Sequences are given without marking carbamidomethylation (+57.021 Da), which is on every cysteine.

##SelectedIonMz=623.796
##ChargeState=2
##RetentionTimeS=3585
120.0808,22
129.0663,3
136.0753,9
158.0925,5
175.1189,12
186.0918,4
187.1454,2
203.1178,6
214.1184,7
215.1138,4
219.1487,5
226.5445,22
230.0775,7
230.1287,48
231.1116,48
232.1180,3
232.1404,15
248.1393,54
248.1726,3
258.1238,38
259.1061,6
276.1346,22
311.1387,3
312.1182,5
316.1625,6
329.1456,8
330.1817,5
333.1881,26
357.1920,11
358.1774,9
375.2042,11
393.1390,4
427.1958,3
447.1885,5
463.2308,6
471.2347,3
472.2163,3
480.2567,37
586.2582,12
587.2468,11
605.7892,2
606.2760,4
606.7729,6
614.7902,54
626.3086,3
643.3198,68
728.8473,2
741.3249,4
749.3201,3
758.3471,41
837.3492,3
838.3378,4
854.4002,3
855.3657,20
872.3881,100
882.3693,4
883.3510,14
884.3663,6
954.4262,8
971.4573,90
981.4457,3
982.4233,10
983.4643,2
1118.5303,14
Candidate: QFVNDYFTGR - 0.99
PTMs: none | Formula: C57H79N15O17 | Monoisotopic mass: 1245.5778 Da | Backbone bonds with an ion: 9 of 9 | Protein match: Uncharacterized protein (SAMN02745226_00382, A0A1M7S047) | Position in protein: 107-116 | Taxon: Fervidobacterium gondwanense
Fragment ions: 175.1189 is y1 +R, 232.1404 is y2 +G, 333.1881 is y3 +T, 480.2567 is y4 +F, 643.3198 is y5 +Y, 758.3471 is y6 +D, 872.3881 is y7 +N, 971.4573 is y8 +V, 1118.5303 is y9 +F, 276.1346 is b2 +QF, 375.2042 is b3 +V, 158.0925 is y1-NH3, 215.1138 is y2-NH3, 316.1625 is y3-NH3, 463.2308 is y4-NH3, 741.3249 is y6-NH3, 855.3657 is y7-NH3, 954.4262 is y8-NH3, 258.1238 is b2-H2O, 259.1061 is b2-NH3, 357.1920 is b3-H2O, 358.1774 is b3-NH3, 471.2347 is b4-H2O, 472.2163 is b4-NH3, 586.2582 is b5-H2O, 587.2468 is b5-NH3, 749.3201 is b6-H2O, 248.1393 is a2, 614.7902 is parent-H2O^2, 214.1184 is int(VN), 230.0775 is int(ND), 311.1387 is int(YF), 329.1456 is int(VND), 393.1390 is int(NDY), 120.0808 is imm(F), 136.0753 is imm(Y)

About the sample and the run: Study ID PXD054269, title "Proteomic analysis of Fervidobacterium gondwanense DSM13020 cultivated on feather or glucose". The origin of the sample is Fervidobacterium gondwanense DSM 13020. Cleavage enzyme: trypsin. Acquired on Orbitrap Exploris 480.